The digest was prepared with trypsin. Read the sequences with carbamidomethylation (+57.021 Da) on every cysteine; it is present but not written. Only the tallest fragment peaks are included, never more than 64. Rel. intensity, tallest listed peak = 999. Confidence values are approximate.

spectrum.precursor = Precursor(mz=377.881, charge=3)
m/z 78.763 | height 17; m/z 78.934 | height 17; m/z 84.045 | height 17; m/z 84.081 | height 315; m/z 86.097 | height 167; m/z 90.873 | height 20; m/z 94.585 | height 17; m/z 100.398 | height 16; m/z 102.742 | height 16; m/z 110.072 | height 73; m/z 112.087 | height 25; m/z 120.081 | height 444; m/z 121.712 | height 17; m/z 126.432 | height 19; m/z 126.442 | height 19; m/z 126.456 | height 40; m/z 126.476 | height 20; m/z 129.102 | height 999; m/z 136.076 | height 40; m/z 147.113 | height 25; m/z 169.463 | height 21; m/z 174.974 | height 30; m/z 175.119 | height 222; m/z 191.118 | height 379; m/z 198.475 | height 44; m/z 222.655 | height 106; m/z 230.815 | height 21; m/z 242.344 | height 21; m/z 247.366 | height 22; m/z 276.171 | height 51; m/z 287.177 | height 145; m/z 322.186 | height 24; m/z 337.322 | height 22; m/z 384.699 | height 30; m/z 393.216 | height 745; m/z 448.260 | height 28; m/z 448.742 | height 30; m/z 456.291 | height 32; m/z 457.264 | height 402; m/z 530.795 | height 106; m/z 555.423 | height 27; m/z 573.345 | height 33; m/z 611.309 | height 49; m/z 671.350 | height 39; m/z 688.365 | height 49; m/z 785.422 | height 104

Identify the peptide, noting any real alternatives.
AFKPDELRR
Assignment confidence: near certain, 99%

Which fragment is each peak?
84.05 -> immonium E-H2O, 84.08 -> immonium K-NH3, 86.10 -> immonium L/I, 112.09 -> immonium R-NH3, 120.08 -> immonium F, 175.12 -> y1, 191.12 -> a2, 222.66 -> y3++, 276.17 -> internal FK, 287.18 -> y4++, 384.70 -> y6-NH3++, 393.22 -> y6++, 448.26 -> y7-H2O++, 457.26 -> y7++, 530.80 -> y8++, 573.35 -> y4, 611.31 -> internal PDELR, 671.35 -> y5-NH3, 688.37 -> y5, 785.42 -> y6

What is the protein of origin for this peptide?
Importin subunit alpha (SMACR_03949, A0A8S9A354), residues 19 to 27.

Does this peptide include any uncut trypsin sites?
Missed cleavages: 1; C-terminal to R8.

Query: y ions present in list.
y1, y3, y4, y5, y6, y7 and y8.